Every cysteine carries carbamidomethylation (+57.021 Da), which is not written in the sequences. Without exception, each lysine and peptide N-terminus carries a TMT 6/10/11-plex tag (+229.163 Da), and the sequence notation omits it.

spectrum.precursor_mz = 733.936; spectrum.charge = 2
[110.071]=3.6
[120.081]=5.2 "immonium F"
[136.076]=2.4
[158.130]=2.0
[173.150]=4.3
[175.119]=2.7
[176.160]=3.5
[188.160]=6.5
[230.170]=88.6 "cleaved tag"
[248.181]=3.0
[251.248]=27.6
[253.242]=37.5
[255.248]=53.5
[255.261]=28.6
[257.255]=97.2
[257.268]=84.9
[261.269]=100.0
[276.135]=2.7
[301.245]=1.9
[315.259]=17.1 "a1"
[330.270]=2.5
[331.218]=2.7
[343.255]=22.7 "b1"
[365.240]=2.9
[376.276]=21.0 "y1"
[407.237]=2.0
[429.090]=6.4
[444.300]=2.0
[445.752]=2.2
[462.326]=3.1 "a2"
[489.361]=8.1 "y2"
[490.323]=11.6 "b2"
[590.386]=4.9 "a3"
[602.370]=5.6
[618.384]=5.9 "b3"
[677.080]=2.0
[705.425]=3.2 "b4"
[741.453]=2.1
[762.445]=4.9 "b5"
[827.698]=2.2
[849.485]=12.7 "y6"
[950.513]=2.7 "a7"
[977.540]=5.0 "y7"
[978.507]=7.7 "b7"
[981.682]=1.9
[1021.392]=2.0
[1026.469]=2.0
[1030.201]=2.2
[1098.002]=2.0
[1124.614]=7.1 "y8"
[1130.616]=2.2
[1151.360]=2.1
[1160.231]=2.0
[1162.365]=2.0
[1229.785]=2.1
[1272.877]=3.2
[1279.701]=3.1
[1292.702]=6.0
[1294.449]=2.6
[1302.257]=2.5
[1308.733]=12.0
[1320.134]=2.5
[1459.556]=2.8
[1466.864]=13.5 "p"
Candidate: LFQSGSELK
Reliability: confident, 99%
Mods: only the fixed ones
Explained intensity: 31%
Bonds covered: 7 of 8
Neutral mass: 1465.857 Da
Order not fixed by the main ion series: S6-E7

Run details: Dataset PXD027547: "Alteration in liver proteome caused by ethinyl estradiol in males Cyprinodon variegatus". Sampled organism(s): Cyprinodon variegatus. Experimental condition: run type: fraction series; material: liver; sex: male; TMT mix: 5 ethinyl estradiol 100 ng/L pools and 5 solvent control (DMSO) pools; time: 7 days exposure. Proteins were subjected to digestion with trypsin. Spectra were acquired on LTQ Orbitrap Elite.